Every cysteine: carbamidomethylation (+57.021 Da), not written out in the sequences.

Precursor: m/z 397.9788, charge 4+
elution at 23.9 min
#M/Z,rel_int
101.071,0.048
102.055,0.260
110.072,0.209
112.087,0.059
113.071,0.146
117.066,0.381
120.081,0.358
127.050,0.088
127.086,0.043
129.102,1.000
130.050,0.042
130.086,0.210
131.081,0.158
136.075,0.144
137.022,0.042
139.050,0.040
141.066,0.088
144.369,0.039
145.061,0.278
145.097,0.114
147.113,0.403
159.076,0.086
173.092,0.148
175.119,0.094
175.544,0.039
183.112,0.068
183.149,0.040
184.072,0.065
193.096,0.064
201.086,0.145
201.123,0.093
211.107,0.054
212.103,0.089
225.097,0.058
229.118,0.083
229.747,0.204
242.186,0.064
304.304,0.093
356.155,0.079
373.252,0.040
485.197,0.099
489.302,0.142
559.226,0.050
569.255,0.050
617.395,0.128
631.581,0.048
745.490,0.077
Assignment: GSGTAEVELKKGATLK
Certainty: very likely, 90%
Chemical formula: C68H121N19O24 | Share of listed intensity explained: 52% | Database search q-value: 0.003 | From protein: Pyruvate kinase PKM (PKM, P14618) | Protein positions: 126-141 | Precursor neutral mass: 1587.886 Da
Explained peaks: 102.055 (E immonium), 117.066 (a2), 127.050 (b2-18), 129.102 (y1-18), 130.086 (y1-17), 145.061 (b2), 147.113 (y1), 184.072 (b3-18), 242.186 (y2-18), 356.155 (b5-18), 373.252 (y7^2), 485.197 (b6-18), 489.302 (y5), 617.395 (y6), 745.490 (y7)

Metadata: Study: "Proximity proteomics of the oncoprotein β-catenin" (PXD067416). Organism of origin: Homo sapiens. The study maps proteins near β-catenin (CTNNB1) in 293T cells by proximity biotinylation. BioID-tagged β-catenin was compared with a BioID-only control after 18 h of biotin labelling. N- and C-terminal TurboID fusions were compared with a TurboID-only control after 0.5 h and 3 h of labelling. Sample conditions: strain: HEK293T; material: cells, streptavidin pull-down of biotinylated proteins; treatment: biotin; dose: 500 µM biotin; time: 3 h biotin labelling; medium: DMEM with 10% fetal bovine serum. Proteins were digested with trypsin. MS2 spectra: HCD, acquired on LTQ Orbitrap Velos.